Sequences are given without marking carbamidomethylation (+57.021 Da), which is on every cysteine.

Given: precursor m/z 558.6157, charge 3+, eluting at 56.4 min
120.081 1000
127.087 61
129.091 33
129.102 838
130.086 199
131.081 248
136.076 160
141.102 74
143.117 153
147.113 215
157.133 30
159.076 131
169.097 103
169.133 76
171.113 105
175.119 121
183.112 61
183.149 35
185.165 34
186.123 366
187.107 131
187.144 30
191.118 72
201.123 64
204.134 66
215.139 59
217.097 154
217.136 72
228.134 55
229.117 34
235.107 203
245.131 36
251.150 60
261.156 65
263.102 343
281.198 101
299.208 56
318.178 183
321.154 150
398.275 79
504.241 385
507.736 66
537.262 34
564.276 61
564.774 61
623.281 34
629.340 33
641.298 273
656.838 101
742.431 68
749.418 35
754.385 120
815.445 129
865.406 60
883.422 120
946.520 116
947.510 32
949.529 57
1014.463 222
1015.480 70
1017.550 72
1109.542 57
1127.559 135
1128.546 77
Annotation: 147.113 = y1 +K, 204.134 = y2 +G, 261.156 = y3 +G, 131.081 = y3^2, 318.178 = y4 +G, 504.241 = y6 +GE, 641.298 = y7 +H, 321.154 = y7^2, 754.385 = y8 +L, 883.422 = y9 +E, 1014.463 = y10 +M, 507.736 = y10^2, 1127.559 = y11 +L, 564.276 = y11^2, 656.838 = y13^2 +GK, 263.102 = b2 +FD, 129.102 = y1-H2O, 130.086 = y1-NH3, 186.123 = y2-H2O, 187.107 = y2-NH3, 865.406 = y9-H2O, 1109.542 = y11-H2O, 235.107 = a2, 217.136 = int(LM-CO), 245.131 = int(LM), 251.150 = int(LH), 299.208 = int(GKL), 398.275 = int(VGKL), 120.081 = immonium F, 564.774 = y11^2 13C
Candidate: FDVGKLMELHGEGGGK
Conf.: confident, 99%
Mods: none
Chemical formula: C73H116N20O23S
Theoretical neutral mass: 1672.8243 Da
Matched intensity: 70%
Backbone bonds with an ion: 12 of 15
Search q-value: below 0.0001
Apparently also in the isolation window: VAGFLTHLMK, 2+, precursor 558.82. Ions: 171.113 = b2, 228.134 = b3, 629.340 = y5, 742.431 = y6, 946.520 = y8, 1017.550 = y9

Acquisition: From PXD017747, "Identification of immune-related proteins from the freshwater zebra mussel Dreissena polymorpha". The sample under study is from Dreissena polymorpha. Peptides were produced with trypsin as the protease. The instrument was Q Exactive HF.